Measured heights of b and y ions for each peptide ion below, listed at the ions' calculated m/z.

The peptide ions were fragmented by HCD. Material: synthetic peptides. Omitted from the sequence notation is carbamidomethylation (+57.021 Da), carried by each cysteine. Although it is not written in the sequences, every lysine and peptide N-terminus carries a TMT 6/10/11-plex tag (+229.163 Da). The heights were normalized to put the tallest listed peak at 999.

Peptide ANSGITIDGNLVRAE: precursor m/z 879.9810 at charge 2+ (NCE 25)
301.207 : 110 [b1]
375.199 : 30 [y3]
415.250 : 80 [b2]
474.267 : 30 [y4]
502.282 : 60 [b3]
559.304 : 20 [b4]
587.351 : 10 [y5]
672.388 : 120 [b5]
758.416 : 999 [y7]
770.936 : 210 [b13^2]
773.435 : 40 [b6]
806.454 : 190 [b14^2]
873.442 : 90 [y8]
886.520 : 80 [b7]
986.527 : 30 [y9]
1001.547 : 609 [b8]
1087.574 : 60 [y10]
1172.611 : 20 [b10]
1200.658 : 10 [y11]
1257.680 : 20 [y12]
1344.712 : 30 [y13]
1458.755 : 30 [y14]

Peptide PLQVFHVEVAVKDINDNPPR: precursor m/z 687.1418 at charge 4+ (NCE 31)
476.284 : 856 [b6^2]
483.267 : 571 [y4]
525.819 : 285 [b7^2]
568.366 : 143 [b3]
590.340 : 428 [b8^2]
641.049 : 143 [b13^3]
644.688 : 285 [y15^3]
667.434 : 428 [b4]
675.393 : 143 [b10^2]
734.409 : 285 [y11^2]
755.100 : 285 [b16^3]
783.944 : 428 [y12^2]
814.502 : 714 [b5]
848.465 : 999 [y13^2]
897.999 : 714 [y14^2]
966.529 : 285 [y15^2]

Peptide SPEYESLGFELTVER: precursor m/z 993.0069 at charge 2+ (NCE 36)
175.119 : 430 [y1]
304.162 : 80 [y2]
317.202 : 999 [b1]
403.230 : 70 [y3]
504.278 : 100 [y4]
543.298 : 340 [b3]
617.362 : 330 [y5]
706.361 : 160 [b4]
746.404 : 80 [y6]
834.909 : 30 [y14^2]
835.404 : 280 [b5]
893.473 : 80 [y7]
922.436 : 290 [b6]
950.494 : 320 [y8]
1035.520 : 170 [b7]
1063.578 : 170 [y9]
1092.541 : 250 [b8]
1150.610 : 440 [y10]
1239.609 : 120 [b9]
1279.653 : 190 [y11]
1368.652 : 230 [b10]
1442.716 : 350 [y12]
1481.736 : 40 [b11]
1571.759 : 40 [y13]
1582.784 : 30 [b12]
1668.812 : 889 [y14]
1810.895 : 110 [b14]

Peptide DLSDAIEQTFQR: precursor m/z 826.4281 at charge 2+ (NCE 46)
175.119 : 440 [y1]
303.178 : 80 [y2]
345.197 : 799 [b1]
450.246 : 80 [y3]
458.281 : 150 [b2]
545.313 : 110 [b3]
551.294 : 50 [y4]
660.340 : 999 [b4]
679.352 : 100 [y5]
731.377 : 589 [b5]
808.395 : 30 [y6]
844.461 : 140 [b6]
921.479 : 10 [y7]
973.504 : 90 [b7]
992.516 : 110 [y8]
1101.562 : 10 [b8]
1194.575 : 10 [y10]
1307.659 : 30 [y11]

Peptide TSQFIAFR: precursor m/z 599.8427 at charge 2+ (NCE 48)
175.119 : 699 [y1]
322.187 : 100 [y2]
331.218 : 180 [b1]
393.224 : 110 [y3]
418.250 : 240 [b2]
506.309 : 70 [y4]
546.308 : 999 [b3]
653.377 : 60 [y5]
693.377 : 559 [b4]
806.461 : 110 [b5]
868.468 : 80 [y7]
877.498 : 40 [b6]

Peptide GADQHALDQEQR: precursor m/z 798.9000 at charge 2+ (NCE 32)
175.119 : 250 [y1]
303.178 : 500 [y2]
473.256 : 999 [b3]
560.279 : 916 [y4]
601.314 : 166 [b4]
647.815 : 166 [b10^2]
675.306 : 83 [y5]
711.844 : 83 [b11^2]
738.373 : 250 [b5]
788.390 : 83 [y6]
809.410 : 166 [b6]
859.427 : 166 [y7]
922.494 : 166 [b7]
996.486 : 166 [y8]
1037.521 : 666 [b8]
1124.544 : 583 [y9]
1294.623 : 250 [b10]
1422.681 : 83 [b11]

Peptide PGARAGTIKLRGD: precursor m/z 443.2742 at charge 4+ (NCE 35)
134.045 : 98 [y1]
191.066 : 137 [y2]
306.195 : 392 [b4^2]
341.714 : 20 [b5^2]
347.167 : 39 [y3]
370.224 : 20 [b6^2]
384.244 : 411 [b2]
409.258 : 137 [y5^2]
420.748 : 215 [b7^2]
437.615 : 999 [b9^3]
439.272 : 196 [y10^3]
455.282 : 372 [b3]
460.251 : 78 [y4]
462.951 : 39 [y11^3]
465.800 : 215 [y6^2]
475.310 : 372 [b10^3]
477.290 : 39 [b8^2]
481.958 : 59 [y12^3]
516.324 : 196 [y7^2]
544.835 : 685 [y8^2]
546.351 : 20 [b12^3]
580.353 : 705 [y9^2]

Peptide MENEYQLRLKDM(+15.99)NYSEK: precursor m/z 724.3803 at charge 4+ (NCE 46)
253.163 : 90 [y2^2]
361.211 : 440 [b1]
376.276 : 819 [y1]
435.232 : 30 [y5^2]
490.253 : 480 [b2]
505.318 : 330 [y2]
592.350 : 460 [y3]
604.296 : 589 [b3]
627.010 : 200 [b11^3]
647.327 : 200 [b8^2]
733.339 : 999 [b4]
755.414 : 200 [y4]
869.457 : 140 [y5]
896.402 : 310 [b5]
940.011 : 40 [b11^2]
1024.461 : 230 [b6]
1137.545 : 90 [b7]
1260.119 : 30 [b16^2]
1293.646 : 30 [b8]

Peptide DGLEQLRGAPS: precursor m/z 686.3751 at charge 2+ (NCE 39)
203.103 : 999 [y2]
274.140 : 40 [y3]
345.197 : 500 [b1]
402.219 : 270 [b2]
515.303 : 480 [b3]
521.298 : 310 [b7^2]
549.809 : 130 [b8^2]
585.327 : 100 [b9^2]
600.346 : 70 [y6]
633.854 : 70 [b10^2]
644.345 : 569 [b4]
728.405 : 170 [y7]
772.404 : 529 [b5]
885.488 : 150 [b6]
970.532 : 40 [y9]
1027.553 : 490 [y10]
1169.648 : 10 [b9]

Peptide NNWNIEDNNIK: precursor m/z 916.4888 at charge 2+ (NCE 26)
344.213 : 210 [b1]
376.276 : 879 [y1]
458.256 : 290 [b2]
489.360 : 230 [y2]
603.403 : 170 [y3]
644.335 : 320 [b3]
717.446 : 999 [y4]
758.378 : 310 [b4]
832.473 : 360 [y5]
871.462 : 539 [b5]
961.515 : 480 [y6]
1000.505 : 330 [b6]
1074.599 : 230 [y7]
1115.532 : 889 [b7]
1188.642 : 260 [y8]
1229.575 : 90 [b8]
1343.618 : 190 [b9]
1374.721 : 150 [y9]
1456.702 : 380 [b10]
1488.764 : 180 [y10]

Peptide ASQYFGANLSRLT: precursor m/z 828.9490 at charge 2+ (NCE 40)
120.066 : 20 [y1]
233.150 : 100 [y2]
301.207 : 999 [b1]
388.239 : 579 [b2]
389.251 : 140 [y3]
476.283 : 120 [y4]
516.298 : 889 [b3]
589.367 : 70 [y5]
679.361 : 659 [b4]
703.410 : 50 [y6]
712.878 : 200 [b11^2]
774.447 : 40 [y7]
826.430 : 250 [b5]
831.468 : 160 [y8]
883.451 : 340 [b6]
954.488 : 240 [b7]
978.537 : 140 [y9]
1068.531 : 330 [b8]
1141.600 : 100 [y10]
1181.615 : 50 [b9]
1268.647 : 60 [b10]
1269.659 : 90 [y11]
1356.691 : 150 [y12]

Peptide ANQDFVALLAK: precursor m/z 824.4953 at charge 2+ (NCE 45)
301.207 : 529 [b1]
376.276 : 480 [y1]
415.250 : 340 [b2]
447.313 : 350 [y2]
543.309 : 150 [b3]
560.397 : 170 [y3]
658.336 : 999 [b4]
673.481 : 90 [y4]
744.518 : 90 [y5]
805.404 : 390 [b5]
843.586 : 20 [y6]
904.473 : 230 [b6]
975.510 : 230 [b7]
990.655 : 10 [y7]
1088.594 : 50 [b8]